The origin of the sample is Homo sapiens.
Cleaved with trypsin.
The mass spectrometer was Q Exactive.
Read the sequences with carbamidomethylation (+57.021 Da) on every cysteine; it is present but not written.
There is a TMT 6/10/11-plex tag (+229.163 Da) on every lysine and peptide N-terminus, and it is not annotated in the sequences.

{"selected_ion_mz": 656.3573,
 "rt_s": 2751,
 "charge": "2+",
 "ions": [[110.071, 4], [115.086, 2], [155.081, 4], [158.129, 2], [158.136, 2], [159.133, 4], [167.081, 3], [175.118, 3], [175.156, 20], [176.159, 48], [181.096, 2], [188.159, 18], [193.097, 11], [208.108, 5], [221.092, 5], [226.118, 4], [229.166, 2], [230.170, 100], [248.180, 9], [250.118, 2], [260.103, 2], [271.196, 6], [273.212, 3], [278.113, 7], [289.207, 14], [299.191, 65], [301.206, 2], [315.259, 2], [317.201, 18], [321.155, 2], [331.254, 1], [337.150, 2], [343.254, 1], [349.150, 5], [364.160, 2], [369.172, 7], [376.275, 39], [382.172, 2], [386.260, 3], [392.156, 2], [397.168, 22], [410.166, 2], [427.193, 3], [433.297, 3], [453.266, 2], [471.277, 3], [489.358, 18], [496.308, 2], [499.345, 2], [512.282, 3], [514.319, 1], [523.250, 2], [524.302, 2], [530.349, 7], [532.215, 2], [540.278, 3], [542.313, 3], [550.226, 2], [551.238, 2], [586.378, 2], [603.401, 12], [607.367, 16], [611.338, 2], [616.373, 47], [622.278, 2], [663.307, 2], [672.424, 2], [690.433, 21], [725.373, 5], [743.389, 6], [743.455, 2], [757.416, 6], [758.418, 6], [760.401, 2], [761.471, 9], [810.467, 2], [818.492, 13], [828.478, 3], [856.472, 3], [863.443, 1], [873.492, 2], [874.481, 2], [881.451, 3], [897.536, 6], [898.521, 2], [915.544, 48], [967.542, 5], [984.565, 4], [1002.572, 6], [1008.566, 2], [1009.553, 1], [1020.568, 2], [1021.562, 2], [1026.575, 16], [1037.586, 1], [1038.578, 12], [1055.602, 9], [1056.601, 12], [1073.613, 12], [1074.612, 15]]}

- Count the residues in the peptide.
  8 amino acid residues.

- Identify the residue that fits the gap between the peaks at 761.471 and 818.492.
  Here the gap is 57.021, a match for glycine (G) with its residue mass of 57.021.

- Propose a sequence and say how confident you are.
  S(ph)PGASNLK, probability 99%

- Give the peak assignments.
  [(226.118, "int(PGA)"), (230.170, "intact tag"), (369.172, "a1"), (376.275, "y1"), (397.168, "b1"), (427.193, "int(PGASN)"), (453.266, "b3-H3PO4"), (489.358, "y2"), (523.250, "a3"), (524.302, "b4-H3PO4"), (540.278, "int(PGASNL)"), (551.238, "b3"), (586.378, "y3-NH3"), (603.401, "y3"), (607.367, "parent-H3PO4++"), (611.338, "b5-H3PO4"), (622.278, "b4"), (672.424, "y4-H2O"), (690.433, "y4"), (725.373, "b6-H3PO4"), (743.455, "y5-H2O"), (761.471, "y5"), (818.492, "y6"), (897.536, "y7-H2O"), (898.521, "y7-NH3"), (915.544, "y7")]

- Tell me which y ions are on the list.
  y1, y2, y3, y4, y5, y6 and y7.